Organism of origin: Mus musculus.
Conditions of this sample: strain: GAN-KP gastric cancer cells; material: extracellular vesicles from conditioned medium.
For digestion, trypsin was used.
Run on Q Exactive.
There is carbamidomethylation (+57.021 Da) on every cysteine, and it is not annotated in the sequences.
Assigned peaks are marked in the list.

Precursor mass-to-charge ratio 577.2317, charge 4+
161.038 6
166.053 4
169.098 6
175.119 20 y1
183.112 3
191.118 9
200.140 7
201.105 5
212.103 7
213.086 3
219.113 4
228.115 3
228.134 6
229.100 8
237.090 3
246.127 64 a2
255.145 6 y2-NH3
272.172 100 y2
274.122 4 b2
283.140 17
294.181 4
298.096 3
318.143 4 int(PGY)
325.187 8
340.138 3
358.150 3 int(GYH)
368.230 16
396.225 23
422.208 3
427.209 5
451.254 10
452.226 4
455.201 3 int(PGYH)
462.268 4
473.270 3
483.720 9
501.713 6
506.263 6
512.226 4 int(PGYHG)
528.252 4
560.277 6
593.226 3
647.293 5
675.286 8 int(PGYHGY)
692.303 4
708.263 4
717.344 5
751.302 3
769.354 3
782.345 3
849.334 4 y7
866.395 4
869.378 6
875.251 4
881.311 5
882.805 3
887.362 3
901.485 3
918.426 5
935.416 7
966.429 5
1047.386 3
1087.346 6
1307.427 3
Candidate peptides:
* CLPGYHGYPDCHACACDPR - tentative
Precursor neutral mass: 2304.898 Da